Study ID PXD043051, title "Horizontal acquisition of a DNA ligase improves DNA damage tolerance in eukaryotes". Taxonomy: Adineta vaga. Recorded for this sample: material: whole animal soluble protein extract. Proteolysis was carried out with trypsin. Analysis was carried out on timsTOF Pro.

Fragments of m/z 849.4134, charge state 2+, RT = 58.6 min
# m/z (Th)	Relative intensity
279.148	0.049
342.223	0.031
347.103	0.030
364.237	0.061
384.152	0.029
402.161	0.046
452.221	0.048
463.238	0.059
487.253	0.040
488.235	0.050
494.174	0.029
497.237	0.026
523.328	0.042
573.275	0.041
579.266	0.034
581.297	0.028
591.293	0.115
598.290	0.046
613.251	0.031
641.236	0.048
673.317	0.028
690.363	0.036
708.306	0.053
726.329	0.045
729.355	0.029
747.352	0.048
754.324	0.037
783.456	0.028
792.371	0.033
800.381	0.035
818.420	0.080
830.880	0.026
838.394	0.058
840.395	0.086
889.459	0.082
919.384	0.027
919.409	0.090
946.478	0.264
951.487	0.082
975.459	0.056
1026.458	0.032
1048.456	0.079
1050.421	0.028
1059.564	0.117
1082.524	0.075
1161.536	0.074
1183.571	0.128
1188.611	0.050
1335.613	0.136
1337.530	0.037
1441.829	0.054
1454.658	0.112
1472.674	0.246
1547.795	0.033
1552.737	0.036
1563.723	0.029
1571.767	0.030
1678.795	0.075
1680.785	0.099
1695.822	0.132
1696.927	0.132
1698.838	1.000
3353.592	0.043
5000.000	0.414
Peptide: ADNTLTMIDTGIGM(+15.99)TK
Confidence in the match: 0.90
PTMs: oxidation on M14
Error: +6.5 ppm
Matched intensity: 14%
Bonds covered: 7 of 15
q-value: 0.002
Neutral mass: 1696.812 Da
Ions assigned:
384.152	b4-18
402.161	b4
452.221	y4
497.237	b5-18
598.290	b6-18
690.363	y13-18^2+
838.394	y8
840.395	precursor-18^2+
951.487	y9
975.459	b9
1082.524	y10
1183.571	y11
Likely co-fragmented peptide: FFGC(+57.02)ELGAQVQMNAK [z=2] - y5 591.293, b5 641.236, b6 754.324, y7 818.420, y8 889.459, y9 946.478, y10 1059.564, y11 1188.611, y14 1552.737